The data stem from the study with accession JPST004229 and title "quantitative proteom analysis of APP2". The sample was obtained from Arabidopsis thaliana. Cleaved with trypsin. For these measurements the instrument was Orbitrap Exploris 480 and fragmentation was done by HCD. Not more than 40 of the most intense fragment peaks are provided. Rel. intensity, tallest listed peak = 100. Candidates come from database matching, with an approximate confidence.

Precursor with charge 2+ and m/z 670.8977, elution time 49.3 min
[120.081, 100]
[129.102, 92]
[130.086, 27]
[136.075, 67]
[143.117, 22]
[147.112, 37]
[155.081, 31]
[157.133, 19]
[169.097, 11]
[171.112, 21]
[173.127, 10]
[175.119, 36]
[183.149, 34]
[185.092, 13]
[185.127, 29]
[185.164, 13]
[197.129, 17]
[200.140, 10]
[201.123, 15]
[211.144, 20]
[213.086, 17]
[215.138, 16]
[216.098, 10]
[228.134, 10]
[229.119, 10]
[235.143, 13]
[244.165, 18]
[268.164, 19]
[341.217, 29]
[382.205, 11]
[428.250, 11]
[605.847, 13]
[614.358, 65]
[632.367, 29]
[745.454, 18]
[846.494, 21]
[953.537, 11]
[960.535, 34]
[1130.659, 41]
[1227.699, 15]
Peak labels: 175.119 -> y(1) +R | 632.367 -> y(6) | 745.454 -> y(7) +L | 846.494 -> y(8) +T | 960.535 -> y(9) +N | 1130.659 -> y(11) +GL | 1227.699 -> y(12) +P | 614.358 -> y(12)++ | 211.144 -> b(2) +IP | 268.164 -> b(3) +G | 605.847 -> y(12)-NH3++ | 183.149 -> a(2) | 382.205 -> internal PGLN
Best candidate: IPGLNTLSVSLAR - near certain, 99%
Modified residues: none; Chemical formula: C59H105N17O18; Intensity explained: 34%; Bond coverage: 8 of 12; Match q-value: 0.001; Precursor neutral mass: 1339.781 Da; Residues whose order the peaks leave open: S8-A12